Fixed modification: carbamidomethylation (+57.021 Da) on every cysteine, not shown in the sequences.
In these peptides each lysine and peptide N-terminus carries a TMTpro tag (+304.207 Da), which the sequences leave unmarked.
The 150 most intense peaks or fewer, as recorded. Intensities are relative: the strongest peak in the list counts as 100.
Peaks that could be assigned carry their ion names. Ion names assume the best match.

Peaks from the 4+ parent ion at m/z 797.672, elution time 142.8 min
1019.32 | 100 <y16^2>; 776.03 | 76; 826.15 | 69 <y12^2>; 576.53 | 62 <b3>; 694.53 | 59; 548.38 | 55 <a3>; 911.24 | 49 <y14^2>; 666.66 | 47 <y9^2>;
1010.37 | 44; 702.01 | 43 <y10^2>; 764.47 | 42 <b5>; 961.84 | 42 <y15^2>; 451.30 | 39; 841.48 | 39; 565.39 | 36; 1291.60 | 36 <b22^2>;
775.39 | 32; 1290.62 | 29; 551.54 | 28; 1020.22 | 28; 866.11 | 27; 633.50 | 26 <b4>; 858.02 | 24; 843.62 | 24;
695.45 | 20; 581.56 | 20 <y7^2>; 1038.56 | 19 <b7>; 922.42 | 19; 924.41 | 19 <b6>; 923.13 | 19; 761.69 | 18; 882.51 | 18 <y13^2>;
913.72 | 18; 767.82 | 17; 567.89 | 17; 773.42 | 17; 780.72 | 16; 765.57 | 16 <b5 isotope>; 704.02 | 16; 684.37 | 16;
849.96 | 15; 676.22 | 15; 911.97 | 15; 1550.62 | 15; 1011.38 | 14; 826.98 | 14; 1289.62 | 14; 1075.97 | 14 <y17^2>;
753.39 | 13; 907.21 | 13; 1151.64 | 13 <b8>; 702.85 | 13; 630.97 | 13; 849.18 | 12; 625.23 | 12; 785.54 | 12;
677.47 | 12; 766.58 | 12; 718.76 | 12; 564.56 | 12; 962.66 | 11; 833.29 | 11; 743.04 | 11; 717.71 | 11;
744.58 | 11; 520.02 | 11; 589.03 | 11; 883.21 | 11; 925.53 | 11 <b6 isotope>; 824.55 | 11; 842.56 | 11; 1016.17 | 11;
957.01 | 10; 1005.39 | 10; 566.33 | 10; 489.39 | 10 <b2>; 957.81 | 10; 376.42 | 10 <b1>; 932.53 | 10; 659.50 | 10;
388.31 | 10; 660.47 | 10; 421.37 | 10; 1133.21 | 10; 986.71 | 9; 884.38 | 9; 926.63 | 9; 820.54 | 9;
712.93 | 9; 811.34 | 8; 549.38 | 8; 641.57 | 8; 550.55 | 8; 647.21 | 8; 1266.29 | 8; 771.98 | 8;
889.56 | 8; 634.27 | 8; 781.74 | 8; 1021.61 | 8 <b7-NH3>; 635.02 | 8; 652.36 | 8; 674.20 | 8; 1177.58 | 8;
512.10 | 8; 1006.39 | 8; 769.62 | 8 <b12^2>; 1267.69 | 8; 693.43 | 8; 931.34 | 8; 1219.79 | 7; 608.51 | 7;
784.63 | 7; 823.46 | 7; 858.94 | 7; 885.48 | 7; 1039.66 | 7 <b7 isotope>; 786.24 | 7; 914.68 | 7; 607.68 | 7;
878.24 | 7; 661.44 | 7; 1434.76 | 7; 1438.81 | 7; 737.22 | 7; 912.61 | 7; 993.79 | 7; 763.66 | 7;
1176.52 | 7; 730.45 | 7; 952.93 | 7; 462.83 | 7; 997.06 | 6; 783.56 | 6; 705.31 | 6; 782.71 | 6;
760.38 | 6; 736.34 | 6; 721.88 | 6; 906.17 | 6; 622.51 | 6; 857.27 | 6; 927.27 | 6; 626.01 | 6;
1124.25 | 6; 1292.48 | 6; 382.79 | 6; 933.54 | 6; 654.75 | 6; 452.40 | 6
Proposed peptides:
- ALSGMCNIDTGLTFAAVHCLSGKR (almost certain)
Theoretical neutral mass: 3186.6597 Da | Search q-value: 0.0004 | Protein: Ribonucleases P/MRP protein subunit POP1 (POP1, Q99575)

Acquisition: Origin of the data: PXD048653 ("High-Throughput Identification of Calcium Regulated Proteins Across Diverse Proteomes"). Source species: Homo sapiens. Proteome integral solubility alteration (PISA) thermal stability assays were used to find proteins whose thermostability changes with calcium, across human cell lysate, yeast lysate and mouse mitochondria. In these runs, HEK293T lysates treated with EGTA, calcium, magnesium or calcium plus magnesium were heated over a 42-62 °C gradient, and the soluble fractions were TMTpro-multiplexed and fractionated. Sample details: strain: HEK293T; material: cell lysate, soluble fraction after heating; treatment: thermal gradient 42-62 °C (PISA); fraction: 3. Proteins were cut into peptides with trypsin. Instrument: Orbitrap Eclipse (fragmentation by CID). The fragment scans are low resolution (about ±0.5 m/z).